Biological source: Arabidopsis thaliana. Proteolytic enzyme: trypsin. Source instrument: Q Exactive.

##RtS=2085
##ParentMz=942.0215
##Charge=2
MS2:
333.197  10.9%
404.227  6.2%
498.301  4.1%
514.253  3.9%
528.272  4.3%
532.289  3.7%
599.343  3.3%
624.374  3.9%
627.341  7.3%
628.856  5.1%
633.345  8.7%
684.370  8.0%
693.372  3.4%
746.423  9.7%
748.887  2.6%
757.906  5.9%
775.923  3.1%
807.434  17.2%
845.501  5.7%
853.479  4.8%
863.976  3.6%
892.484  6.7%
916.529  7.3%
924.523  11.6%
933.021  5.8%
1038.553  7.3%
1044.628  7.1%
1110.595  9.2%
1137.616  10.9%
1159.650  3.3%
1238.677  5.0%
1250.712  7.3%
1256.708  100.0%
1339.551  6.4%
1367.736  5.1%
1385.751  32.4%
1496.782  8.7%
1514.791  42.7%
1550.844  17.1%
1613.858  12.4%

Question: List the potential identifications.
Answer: VGIVEEPDKAVLTQAWK, probability 0.99

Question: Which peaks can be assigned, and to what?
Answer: y11 = 1256.708, y13 = 1514.791, y12 = 1385.751, y14^2 = 807.434, b15 = 1550.844, y14 = 1613.858, b11 = 1137.616, y2 = 333.197, y6 = 746.423, y13-H2O = 1496.782, y5 = 633.345, y12-H2O^2 = 684.370, b6 = 627.341, b12 = 1250.712, b10 = 1038.553, y8 = 916.529, y9 = 1044.628, y16^2 = 892.484, y3 = 404.227, y13^2 = 757.906, p-H2O^2 = 933.021, y7 = 845.501, y12-H2O = 1367.736, y11^2 = 628.856, y11-H2O = 1238.677, b5 = 498.301, int(PDKAVL) = 624.374, y4 = 532.289, y15^2 = 863.976, y12^2 = 693.372, a6 = 599.343, y10 = 1159.650, b15^2 = 775.923, y13-H2O^2 = 748.887

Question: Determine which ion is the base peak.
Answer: The m/z 1256.708 peak is y11, meaning the last 11 residues (PDKAVLTQAWK), charge 1+.

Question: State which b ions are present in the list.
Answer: b5, b6, b10, b11, b12 and b15.

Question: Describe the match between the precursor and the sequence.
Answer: The theoretical value, m/z 942.0173, yields a relative error of +4.5 ppm.